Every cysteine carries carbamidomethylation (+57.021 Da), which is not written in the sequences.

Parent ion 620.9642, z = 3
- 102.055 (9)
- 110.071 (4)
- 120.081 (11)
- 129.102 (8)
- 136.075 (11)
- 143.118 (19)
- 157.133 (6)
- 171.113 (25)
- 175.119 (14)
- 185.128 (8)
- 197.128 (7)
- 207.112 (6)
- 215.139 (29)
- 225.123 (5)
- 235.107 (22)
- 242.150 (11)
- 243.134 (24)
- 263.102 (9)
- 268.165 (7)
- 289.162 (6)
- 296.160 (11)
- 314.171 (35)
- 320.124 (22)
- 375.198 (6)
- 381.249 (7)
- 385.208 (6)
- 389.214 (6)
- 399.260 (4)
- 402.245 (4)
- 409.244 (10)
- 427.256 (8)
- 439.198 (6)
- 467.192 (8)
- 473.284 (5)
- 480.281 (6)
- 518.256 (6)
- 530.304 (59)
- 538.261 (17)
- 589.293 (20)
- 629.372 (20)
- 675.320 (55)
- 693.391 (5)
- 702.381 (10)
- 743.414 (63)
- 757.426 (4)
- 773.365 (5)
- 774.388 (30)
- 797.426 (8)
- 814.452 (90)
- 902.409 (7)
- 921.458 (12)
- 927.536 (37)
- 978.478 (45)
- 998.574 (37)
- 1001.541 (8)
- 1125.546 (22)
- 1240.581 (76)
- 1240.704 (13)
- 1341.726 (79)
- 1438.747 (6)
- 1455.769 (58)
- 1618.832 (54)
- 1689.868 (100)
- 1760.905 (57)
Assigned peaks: y4 at 389.214, y5 at 518.256, y6 at 589.293, y7 at 702.381, b7 at 773.365, b8 at 902.409, y1-H2O at 129.102, a1 at 102.055
Matches:
- (ac)-SASDKELEEQLAEAGNK (90%)
Formula: C76H125N21O33; Calculated mass: 1859.8749 Da; Precursor mass error: -2.2 ppm; Bond coverage: 6 of 16; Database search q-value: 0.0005; Precursor neutral mass: 1859.871 Da; Order not fixed by the main ion series: S1-L7, E9-Q10, A14-K17

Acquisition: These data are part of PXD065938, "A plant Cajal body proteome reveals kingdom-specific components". The analysed material came from Nicotiana benthamiana. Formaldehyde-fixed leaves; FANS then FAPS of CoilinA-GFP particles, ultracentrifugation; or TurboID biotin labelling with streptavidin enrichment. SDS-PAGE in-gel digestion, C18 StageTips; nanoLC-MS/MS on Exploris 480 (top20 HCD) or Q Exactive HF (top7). Experimental condition: material: leaf nuclear fractions and isolated Cajal bodies; extract: fluorescence-activated sorted nuclei and particles, crosslink reversed; method: label-free, Orbitrap Exploris 480, top20 HCD; pooled peak list. Peptides were produced with trypsin as the protease. Processing: isotope clusters collapsed and converted to charge 1; other peaks left as measured.